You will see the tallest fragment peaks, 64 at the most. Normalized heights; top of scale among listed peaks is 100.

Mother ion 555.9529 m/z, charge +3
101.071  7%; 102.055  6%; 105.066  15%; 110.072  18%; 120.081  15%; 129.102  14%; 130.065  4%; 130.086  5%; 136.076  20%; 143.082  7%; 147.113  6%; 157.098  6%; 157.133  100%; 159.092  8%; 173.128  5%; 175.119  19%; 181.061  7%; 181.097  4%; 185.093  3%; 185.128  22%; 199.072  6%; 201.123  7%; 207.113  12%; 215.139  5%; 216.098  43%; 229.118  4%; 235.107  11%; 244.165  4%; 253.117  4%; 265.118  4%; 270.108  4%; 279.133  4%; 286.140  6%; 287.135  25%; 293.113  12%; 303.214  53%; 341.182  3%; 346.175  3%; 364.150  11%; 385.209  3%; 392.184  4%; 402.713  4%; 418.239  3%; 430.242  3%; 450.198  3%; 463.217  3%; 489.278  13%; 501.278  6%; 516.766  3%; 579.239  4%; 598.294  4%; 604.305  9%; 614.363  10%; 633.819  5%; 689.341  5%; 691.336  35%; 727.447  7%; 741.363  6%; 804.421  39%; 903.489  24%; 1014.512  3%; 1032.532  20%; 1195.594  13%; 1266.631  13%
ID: AISQAYEVLSDADKR
Est. probability: 99%
Not ruled out: none
Formula: C71H116N20O26 | Precursor mass error: -0.1 ppm | Bonds covered: 12 of 14 | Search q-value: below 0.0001 | Protein match: DnaJ-like-2, isoform A (Droj2, Q9VFV9) | Residues: 47-61 | Protein's organism: Drosophila melanogaster | Observed mass: 1664.837 Da | Order not fixed by the main ion series: A1-I2, S3-Q4
Peak annotations:
ion	m/z
y1	175.119
y2	303.214
y3	418.239
y4	489.278
y5	604.305
y6	691.336
y6++	346.175
y7	804.421
y7++	402.713
y8	903.489
y9	1032.532
y9++	516.766
y10	1195.594
y11	1266.631
y11++	633.819
y13++	741.363
b2	185.128
y9-H2O	1014.512
y12-NH3++	689.341
a2	157.133
a3	244.165
internal IS-CO	173.128
internal IS	201.123
internal AY-CO	207.113
internal SQ	216.098
internal EV	229.118
internal AY	235.107
internal YE-CO	265.118
internal SQA	287.135
internal YE	293.113
internal AYE	364.150
internal YEV	392.184
internal SQAY	450.198
internal AYEV	463.217
imm Q	101.071
imm E	102.055
imm Y	136.076

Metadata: Sample organism: Drosophila melanogaster. The protease here was trypsin. Spectra were recorded on Q Exactive using HCD fragmentation.